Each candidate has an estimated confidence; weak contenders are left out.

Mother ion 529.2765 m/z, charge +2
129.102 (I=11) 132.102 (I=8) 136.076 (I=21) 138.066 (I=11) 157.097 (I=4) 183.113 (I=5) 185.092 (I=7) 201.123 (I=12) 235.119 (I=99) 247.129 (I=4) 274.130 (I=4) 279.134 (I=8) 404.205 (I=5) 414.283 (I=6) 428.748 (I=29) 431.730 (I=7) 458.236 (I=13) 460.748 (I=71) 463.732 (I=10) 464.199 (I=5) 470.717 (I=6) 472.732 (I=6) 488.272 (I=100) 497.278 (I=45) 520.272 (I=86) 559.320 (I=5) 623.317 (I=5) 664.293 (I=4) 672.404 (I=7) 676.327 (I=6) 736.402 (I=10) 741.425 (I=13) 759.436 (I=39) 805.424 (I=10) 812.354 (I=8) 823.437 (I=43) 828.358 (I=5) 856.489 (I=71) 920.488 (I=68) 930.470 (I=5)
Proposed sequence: HPSIM[Oxidation]RSTL
Match confidence: 99%
Alternative assignments: none close
Modified residues: oxidation on M5 | Theoretical neutral mass: 1056.5386 Da | Matched intensity: 72% | Cleavages seen: 5 of 8 | From protein: Low-density lipoprotein receptor-related protein 1B (LRP1B, Q9NZR2) | Protein's organism: Homo sapiens | Precursor neutral mass: 1056.538 Da | Order not shown by the fragments: M5-T8
Assigned peaks: 132.102 is y1, 623.317 is y5, 736.402 is y6, 823.437 is y7, 920.488 is y8, 460.748 is y8++, 235.119 is b2, 463.732 is b8++, 559.320 is y5-CH4SO, 672.404 is y6-CH4SO, 759.436 is y7-CH4SO, 805.424 is y7-H2O, 856.489 is y8-CH4SO, 428.748 is y8-CH4SO++, 404.205 is b7-H2O++, 497.278 is p-CH4SO++, 520.272 is p-H2O++, 157.097 is int PS-CO, 183.113 is int SI-H2O, 185.092 is int PS, 201.123 is int SI

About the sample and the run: Sample organism: Homo sapiens. Sample details: strain: LP-1; material: cell line MHC class I immunopeptides; extract: 50% acetonitrile C18 elution. The peptides were measured without protease digestion. Instrument used: Q Exactive. Fragmentation used: HCD.